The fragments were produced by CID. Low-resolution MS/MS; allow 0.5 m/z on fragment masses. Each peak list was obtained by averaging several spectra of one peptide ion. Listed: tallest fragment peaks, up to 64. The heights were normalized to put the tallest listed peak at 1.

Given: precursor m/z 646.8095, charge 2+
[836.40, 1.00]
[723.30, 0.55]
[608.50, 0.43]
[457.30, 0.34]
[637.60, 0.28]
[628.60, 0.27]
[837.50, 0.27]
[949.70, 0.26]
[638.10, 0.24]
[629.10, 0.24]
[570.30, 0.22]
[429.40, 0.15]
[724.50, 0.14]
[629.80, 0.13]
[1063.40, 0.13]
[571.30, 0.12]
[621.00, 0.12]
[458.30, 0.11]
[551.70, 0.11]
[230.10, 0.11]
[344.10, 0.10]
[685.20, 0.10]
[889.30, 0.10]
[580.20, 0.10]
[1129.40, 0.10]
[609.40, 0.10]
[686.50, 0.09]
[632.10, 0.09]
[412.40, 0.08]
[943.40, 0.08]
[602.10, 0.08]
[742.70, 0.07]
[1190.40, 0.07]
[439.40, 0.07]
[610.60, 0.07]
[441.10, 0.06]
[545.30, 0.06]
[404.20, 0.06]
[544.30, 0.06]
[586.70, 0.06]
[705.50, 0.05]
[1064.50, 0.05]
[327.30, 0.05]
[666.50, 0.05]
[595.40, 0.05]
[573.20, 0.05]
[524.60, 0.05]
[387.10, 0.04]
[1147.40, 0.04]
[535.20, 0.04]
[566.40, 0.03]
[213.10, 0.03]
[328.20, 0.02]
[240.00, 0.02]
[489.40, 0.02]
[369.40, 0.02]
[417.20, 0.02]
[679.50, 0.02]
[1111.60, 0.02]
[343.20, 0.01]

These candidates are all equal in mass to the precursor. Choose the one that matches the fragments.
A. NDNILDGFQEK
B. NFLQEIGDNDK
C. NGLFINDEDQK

Choice A (NDNILDGFQEK). Match counts for b and y ions: 14 for A, 1 for B and 1 for C.

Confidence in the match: near certain, 99%
Matched peaks: 404.20 -> y3 | 608.50 -> y5 | 723.30 -> y6 | 836.40 -> y7 | 949.70 -> y8 | 1063.40 -> y9 | 230.10 -> b2 | 344.10 -> b3 | 457.30 -> b4 | 570.30 -> b5 | 685.20 -> b6 | 889.30 -> b8 | 387.10 -> y3-NH3 | 213.10 -> b2-NH3 | 1129.40 -> b10-NH3 | 429.40 -> a4 | 637.60 -> parent-H2O 2+ | 458.30 -> b4 isotope | 609.40 -> y5 isotope | 837.50 -> y7 isotope | 1064.50 -> y9 isotope